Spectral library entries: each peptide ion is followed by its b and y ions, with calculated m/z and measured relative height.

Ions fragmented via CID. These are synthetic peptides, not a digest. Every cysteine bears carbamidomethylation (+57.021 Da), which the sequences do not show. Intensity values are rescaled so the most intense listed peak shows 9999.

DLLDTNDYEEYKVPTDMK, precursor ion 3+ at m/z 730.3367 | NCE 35
229.118 (730)[b2]  247.618 (12)[y4++]  278.153 (220)[y2]  296.144 (89)[y5++]  342.202 (534)[b3]
393.180 (21)[y3]  409.726 (40)[y7++]  457.229 (327)[b4]  491.257 (74)[y8++]  494.228 (46)[y4]
555.779 (55)[y9++]  558.277 (296)[b5]  591.281 (362)[y5]  620.300 (171)[y10++]  672.320 (143)[b6]
690.349 (191)[y6]  701.832 (208)[y11++]  750.330 (53)[b12++]  759.345 (383)[y12++]  787.347 (56)[b7]
799.865 (78)[b13++]  816.367 (1359)[y13++]  818.444 (66)[y7]  848.391 (31)[b14++]  866.890 (3110)[y14++]
898.915 (61)[b15++]  924.404 (9999)[y15++]  950.410 (57)[b8]  956.428 (179)[b16++]  980.946 (9638)[y16++]
981.507 (9638)[y8]  1037.488 (39)[y17++]  1079.453 (36)[b9]  1110.550 (28)[y9]  1208.495 (25)[b10]
1239.593 (11)[y10]  1371.559 (70)[b11]  1402.656 (22)[y11]  1499.654 (16)[b12]  1517.683 (4)[y12]
1598.722 (30)[b13]

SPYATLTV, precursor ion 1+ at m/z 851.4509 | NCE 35
332.218 (677)[y3]  348.155 (503)[b3]  419.193 (1455)[b4]  433.266 (489)[y4]  504.303 (372)[y5]
520.240 (2256)[b5]  633.324 (9999)[b6]  667.366 (338)[y6]  734.372 (5493)[b7]  764.419 (167)[y7]

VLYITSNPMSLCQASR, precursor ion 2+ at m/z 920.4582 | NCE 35
262.151 (220)[y2]  333.188 (303)[y3]  376.223 (587)[b3]  461.247 (812)[y4]  489.307 (490)[b4]
525.247 (11)[y9++]  582.268 (12)[y10++]  590.355 (413)[b5]  621.277 (3745)[y5]  676.308 (215)[y12++]
677.387 (190)[b6]  732.850 (969)[y13++]  734.361 (1246)[y6]  791.430 (2341)[b7]  814.382 (2164)[y14++]
821.393 (1914)[y7]  870.924 (193)[y15++]  888.483 (958)[b8]  952.434 (313)[y8]  1019.523 (561)[b9]
1049.487 (9999)[y9]  1106.555 (259)[b10]  1163.530 (2317)[y10]  1219.639 (756)[b11]  1250.562 (1977)[y11]
1351.609 (2279)[y12]  1379.670 (278)[b12]  1464.693 (447)[y13]  1507.728 (414)[b13]  1578.766 (346)[b14]
1627.757 (119)[y14]  1665.797 (309)[b15]

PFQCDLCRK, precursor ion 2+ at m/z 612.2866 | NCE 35
245.128 (3093)[b2]  288.668 (301)[y4++]  303.214 (1061)[y2]  346.181 (197)[y5++]  373.187 (2920)[b3]
426.197 (1327)[y6++]  463.245 (2418)[y3]  490.226 (4675)[y7++]  533.218 (2602)[b4]  539.234 (5278)[b8++]
563.760 (9564)[y8++]  576.329 (9999)[y4]  648.245 (5395)[b5]  691.356 (2732)[y5]  761.329 (737)[b6]
851.386 (9584)[y6]  921.359 (685)[b7]  979.445 (6298)[y7]  1077.460 (2905)[b8]  1126.513 (971)[y8]

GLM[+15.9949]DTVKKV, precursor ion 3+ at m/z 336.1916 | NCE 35
118.086 (17)[y1]  171.113 (899)[b2]  187.642 (4)[y3++]  237.176 (12)[y4++]  246.181 (37)[y2]
287.700 (380)[y5++]  345.213 (203)[y6++]  374.276 (40)[y3]  381.197 (4)[b7++]  418.731 (9999)[y7++]
433.175 (83)[b4]  445.244 (53)[b8++]  473.345 (16)[y4]  475.273 (67)[y8++]  534.223 (8)[b5]
574.392 (45)[y5]  633.291 (3)[b6]  689.419 (3)[y6]

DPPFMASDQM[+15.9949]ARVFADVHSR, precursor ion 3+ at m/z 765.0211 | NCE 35
262.151 (192)[y2]  307.156 (76)[y5++]  310.140 (868)[b3]  399.210 (409)[y3]  416.209 (421)[y7++]
457.208 (1717)[b4]  465.743 (322)[y8++]  498.278 (1985)[y4]  543.794 (1244)[y9++]  579.312 (971)[y10++]
588.249 (3206)[b5]  613.305 (1113)[y5]  652.830 (646)[y11++]  659.286 (3384)[b6]  682.292 (805)[b12++]
684.342 (1956)[y6]  716.859 (2761)[y12++]  731.826 (844)[b13++]  746.318 (3562)[b7]  774.373 (800)[y13++]
805.361 (897)[b14++]  817.889 (9089)[y14++]  831.411 (726)[y7]  840.879 (735)[b15++]  853.407 (9999)[y15++]
861.345 (978)[b8]  898.393 (1189)[b16++]  918.928 (9470)[y16++]  930.479 (547)[y8]  989.403 (673)[b9]
992.462 (5294)[y17++]  1016.456 (1127)[b18++]  1059.972 (759)[b19++]  1086.580 (442)[y9]  1089.515 (349)[y19++]
1136.439 (226)[b10]  1157.617 (523)[y10]  1207.476 (178)[b11]  1304.653 (75)[y11]  1462.645 (22)[b13]
1634.770 (18)[y14]

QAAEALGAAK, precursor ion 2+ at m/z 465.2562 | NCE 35
147.113 (688)[y1]  200.103 (1297)[b2]  218.150 (2070)[y2]  230.150 (343)[y5++]  271.140 (625)[b3]
289.187 (1074)[y3]  330.190 (394)[y7++]  346.208 (9999)[y4]  365.708 (2451)[y8++]  401.227 (621)[y9++]
459.293 (4765)[y5]  471.220 (146)[b5]  530.330 (8720)[y6]  584.304 (402)[b6]  641.325 (554)[b7]
659.372 (2481)[y7]  712.362 (401)[b8]  730.409 (3249)[y8]  783.400 (868)[b9]  801.446 (679)[y9]

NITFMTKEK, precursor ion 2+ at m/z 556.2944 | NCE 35
228.134 (1490)[b2]  253.153 (79)[y4++]  276.155 (233)[y2]  329.182 (482)[b3]  392.207 (100)[y6++]
404.250 (316)[y3]  418.720 (107)[b7++]  442.731 (1472)[y7++]  476.250 (94)[b4]  483.242 (204)[b8++]
499.273 (858)[y8++]  505.298 (865)[y4]  607.291 (187)[b5]  636.339 (1379)[y5]  708.339 (174)[b6]
783.407 (2619)[y6]  836.433 (138)[b7]  884.455 (9999)[y7]  965.476 (737)[b8]  997.539 (15)[y8]

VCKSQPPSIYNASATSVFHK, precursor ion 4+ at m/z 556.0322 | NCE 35
177.441 (14)[y4+++]  194.604 (4)[b3++]  206.452 (11)[y5+++]  216.124 (175)[y3++]  238.120 (57)[b4++]
240.134 (51)[y6+++]  260.106 (595)[b2]  263.813 (58)[y7+++]  265.658 (84)[y4++]  284.172 (315)[y2]
292.824 (21)[y8+++]  302.150 (195)[b5++]  309.174 (186)[y5++]  316.503 (35)[y9+++]  350.676 (855)[b6++]
354.517 (58)[y10+++]  359.698 (649)[y6++]  388.201 (290)[b3]  395.216 (654)[y7++]  399.202 (415)[b7++]
408.872 (312)[y11+++]  431.240 (754)[y3]  438.732 (501)[y8++]  442.718 (619)[b8++]  446.566 (235)[y12+++]
474.251 (412)[y9++]  475.233 (236)[b4]  475.577 (236)[y13+++]  499.260 (9999)[b9++]  530.309 (829)[y4]
531.272 (848)[y10++]  580.792 (703)[b10++]  603.292 (2812)[b5]  612.804 (2084)[y11++]  617.341 (1090)[y5]
637.814 (1532)[b11++]  654.674 (2746)[y18+++]  669.346 (1456)[y12++]  673.332 (1299)[b12++]  692.339 (731)[b19+++]
700.345 (523)[b6]  708.018 (4912)[y19+++]  712.862 (2499)[y13++]  716.848 (319)[b13++]  718.388 (1968)[y6]
752.367 (1483)[b14++]  761.388 (6005)[y14++]  789.425 (1269)[y7]  797.397 (66)[b7]  802.891 (115)[b15++]
809.915 (2490)[y15++]  846.406 (58)[b16++]  876.457 (898)[y8]  884.429 (198)[b8]  895.941 (78)[b17++]
917.460 (268)[y17++]  947.495 (257)[y9]  981.508 (45)[y18++]  997.514 (72)[b9]  1061.523 (107)[y19++]
1061.537 (107)[y10]  1160.577 (18)[b10]  1224.601 (36)[y11]  1274.620 (6)[b11]  1345.657 (2)[b12]
1432.689 (6)[b13]

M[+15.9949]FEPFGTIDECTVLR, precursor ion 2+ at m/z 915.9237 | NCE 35
288.203 (321)[y2]  295.111 (1033)[b2]  387.271 (185)[y3]  424.154 (3137)[b3]  488.319 (283)[y4]
503.255 (144)[y8++]  521.206 (136)[b4]  553.779 (49)[y9++]  582.290 (118)[y10++]  648.350 (760)[y5]
655.824 (247)[y11++]  668.275 (839)[b5]  704.350 (3076)[y12++]  725.296 (494)[b6]  768.872 (821)[y13++]
777.392 (785)[y6]  826.344 (787)[b7]  842.406 (984)[y14++]  892.419 (2622)[y7]  939.428 (644)[b8]
1005.503 (1548)[y8]  1054.455 (404)[b9]  1106.551 (973)[y9]  1163.573 (2673)[y10]  1183.498 (266)[b10]
1310.641 (359)[y11]  1343.528 (384)[b11]  1407.694 (9999)[y12]  1444.576 (136)[b12]  1536.736 (597)[y13]
1543.644 (328)[b13]  1656.728 (407)[b14]  1683.805 (165)[y14]